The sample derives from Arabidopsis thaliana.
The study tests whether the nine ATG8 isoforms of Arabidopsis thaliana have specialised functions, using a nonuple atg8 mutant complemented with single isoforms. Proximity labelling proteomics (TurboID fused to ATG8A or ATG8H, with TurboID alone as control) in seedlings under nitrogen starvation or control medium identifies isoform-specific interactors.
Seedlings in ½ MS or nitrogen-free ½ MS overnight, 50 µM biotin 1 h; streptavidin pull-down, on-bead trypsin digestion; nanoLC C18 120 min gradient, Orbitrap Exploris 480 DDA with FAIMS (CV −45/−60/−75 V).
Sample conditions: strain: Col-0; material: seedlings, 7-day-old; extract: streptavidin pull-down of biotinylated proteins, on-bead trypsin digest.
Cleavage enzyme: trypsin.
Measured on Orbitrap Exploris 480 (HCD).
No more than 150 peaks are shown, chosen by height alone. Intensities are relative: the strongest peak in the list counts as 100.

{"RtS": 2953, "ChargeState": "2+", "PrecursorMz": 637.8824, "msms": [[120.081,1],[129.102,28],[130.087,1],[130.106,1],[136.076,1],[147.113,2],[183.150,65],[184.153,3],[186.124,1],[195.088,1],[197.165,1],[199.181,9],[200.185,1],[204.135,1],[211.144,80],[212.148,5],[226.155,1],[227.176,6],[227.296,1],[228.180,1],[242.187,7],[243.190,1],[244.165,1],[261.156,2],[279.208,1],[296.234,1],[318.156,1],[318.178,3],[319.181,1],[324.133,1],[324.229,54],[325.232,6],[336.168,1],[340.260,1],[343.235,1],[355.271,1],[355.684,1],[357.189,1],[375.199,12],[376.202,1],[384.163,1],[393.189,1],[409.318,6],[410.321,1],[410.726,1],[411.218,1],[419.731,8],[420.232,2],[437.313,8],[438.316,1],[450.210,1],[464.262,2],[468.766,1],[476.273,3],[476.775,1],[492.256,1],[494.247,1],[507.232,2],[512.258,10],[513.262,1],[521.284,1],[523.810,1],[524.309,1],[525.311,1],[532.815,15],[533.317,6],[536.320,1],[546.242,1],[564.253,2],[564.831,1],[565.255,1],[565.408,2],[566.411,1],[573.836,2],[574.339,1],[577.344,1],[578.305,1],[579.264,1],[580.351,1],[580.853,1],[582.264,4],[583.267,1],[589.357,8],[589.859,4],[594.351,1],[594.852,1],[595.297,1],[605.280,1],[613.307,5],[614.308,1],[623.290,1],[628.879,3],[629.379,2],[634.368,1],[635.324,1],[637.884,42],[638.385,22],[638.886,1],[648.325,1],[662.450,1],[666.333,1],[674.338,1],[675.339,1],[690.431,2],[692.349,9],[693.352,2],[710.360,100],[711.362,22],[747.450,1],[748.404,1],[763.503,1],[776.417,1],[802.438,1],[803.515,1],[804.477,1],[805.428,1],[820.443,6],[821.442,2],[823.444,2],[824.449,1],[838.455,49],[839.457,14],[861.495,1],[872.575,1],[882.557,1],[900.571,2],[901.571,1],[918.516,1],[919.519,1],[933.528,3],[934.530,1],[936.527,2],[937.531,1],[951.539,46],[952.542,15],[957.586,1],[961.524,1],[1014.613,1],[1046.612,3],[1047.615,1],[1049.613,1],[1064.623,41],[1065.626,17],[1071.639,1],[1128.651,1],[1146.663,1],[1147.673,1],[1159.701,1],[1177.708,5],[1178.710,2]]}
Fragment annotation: 129.102 [y(1)-H2O], 130.087 [y(1)-NH3], 130.106 [y(1)-H2O M+1], 147.113 [y(1)], 183.150 [a(2)], 184.153 [a(2) M+1], 186.124 [y(2)-H2O], 195.088 [internal HG], 199.181 [internal II-CO], 200.185 [internal II-CO M+1], 204.135 [y(2)], 211.144 [b(2)], 212.148 [b(2) M+1], 226.155 [internal KP], 227.176 [internal II], 228.180 [internal II M+1], 242.187 [internal IK], 243.190 [internal IK M+1], 261.156 [y(3)], 296.234 [a(3)], 318.156 [internal PTH-H2O], 318.178 [y(4)], 319.181 [y(4) M+1], 324.229 [b(3)], 325.232 [b(3) M+1], 336.168 [internal PTH], 340.260 [internal III], 355.271 [internal IIK], 355.684 [y(8)++], 375.199 [y(5)], 376.202 [y(5) M+1], 393.189 [internal PTHG], 409.318 [a(4)], 410.321 [a(4) M+1], 410.726 [y(9)-H2O++], 411.218 [y(9)-NH3++], 419.731 [y(9)++], 420.232 [y(9)++ M+1], 437.313 [b(4)], 438.316 [b(4) M+1], 450.210 [internal PTHGG], 464.262 [internal KPTH], 476.273 [y(10)++], 476.775 [y(10)++ M+1], 507.232 [internal PTHGGG], 512.258 [y(6)], 513.262 [y(6) M+1], 523.810 [y(11)-H2O++], 524.309 [y(11)-H2O++ M+1], 532.815 [y(11)++], 533.317 [y(11)++ M+1], 536.320 [b(11)++], 564.831 [b(12)++], 565.408 [b(5)], 566.411 [b(5) M+1], 580.351 [y(12)-H2O++], 580.853 [y(12)-H2O++ M+1], 589.357 [y(12)++], 589.859 [y(12)++ M+1], 595.297 [y(7)-H2O], 613.307 [y(7)], 614.308 [y(7) M+1], 628.879 [p-H2O++], 629.379 [p-H2O++ M+1], 637.884 [p++], 638.385 [p++ M+1], 638.886 [p++ M+2], 692.349 [y(8)-H2O], 693.352 [y(8)-H2O M+1], 710.360 [y(8)], 711.362 [y(8) M+1], 763.503 [b(7)], 820.443 [y(9)-H2O], 821.442 [y(9)-H2O M+1], 838.455 [y(9)], 839.457 [y(9) M+1], 872.575 [a(8)], 882.557 [b(8)-H2O], 900.571 [b(8)], 901.571 [b(8) M+1], 933.528 [y(10)-H2O], 934.530 [y(10)-H2O M+1], 951.539 [y(10)], 952.542 [y(10) M+1], 957.586 [b(9)], 1014.613 [b(10)], 1046.612 [y(11)-H2O], 1047.615 [y(11)-H2O M+1], 1064.623 [y(11)], 1065.626 [y(11) M+1], 1071.639 [b(11)], 1128.651 [b(12)], 1159.701 [y(12)-H2O], 1177.708 [y(12)], 1178.710 [y(12) M+1]
Sequences that fit: {"PIIIKPTHGGGGK": "secure"}
PTMs: none | Formula: C58H99N17O15 | Calculated mass: 1273.7507 Da | Error: -0.3 ppm | Explained intensity: 95% | Backbone bonds with an ion: 12 of 12 | Termini: one end was not made by the enzyme | Residues the ladder does not order: none